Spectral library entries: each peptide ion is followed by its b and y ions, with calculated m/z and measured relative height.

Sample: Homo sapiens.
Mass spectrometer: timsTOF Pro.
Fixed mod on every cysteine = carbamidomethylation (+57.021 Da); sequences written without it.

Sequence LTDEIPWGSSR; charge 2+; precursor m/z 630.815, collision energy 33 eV
  406.204  273 <y4+>
  459.209  186 <b4+>
  572.293  211 <b5+>
  592.284  217 <y5+>
  689.337  999 <y6+>
  802.421  521 <y7+>
  931.463  202 <y8+>
  1046.490  264 <y9+>

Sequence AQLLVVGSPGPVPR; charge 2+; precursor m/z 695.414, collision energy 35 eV
  313.187  548 <b3+>
  426.271  144 <b4+>
  468.293  229 <y4+>
  525.340  349 <b5+>
  622.367  439 <y6+>
  709.399  196 <y7+>
  766.421  842 <y8+>
  865.489  999 <y9+>
  865.514  190 <b9+>
  964.557  460 <y10+>
  1077.641  424 <y11+>
  1190.726  171 <y12+>

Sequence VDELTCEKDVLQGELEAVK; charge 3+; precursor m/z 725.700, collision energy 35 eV
  344.145  474 <b3+>
  493.779  999 <y9++>
  688.388  194 <y6+>
  729.396  428 <y13++>
  745.409  285 <y7+>
  809.411  285 <y14++>
  847.350  189 <b7+>
  859.935  612 <y15++>
  873.468  652 <y8+>
  916.477  612 <y16++>
  975.445  500 <b8+>
  980.998  372 <y17++>
  986.552  275 <y9+>
  1090.472  403 <b9+>

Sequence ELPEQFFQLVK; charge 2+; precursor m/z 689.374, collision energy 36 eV
  359.265  899 <y3+>
  487.324  629 <y4+>
  634.392  999 <y5+>
  781.461  939 <y6+>
  909.519  529 <y7+>
  1038.562  659 <y8+>
  1135.615  270 <y9+>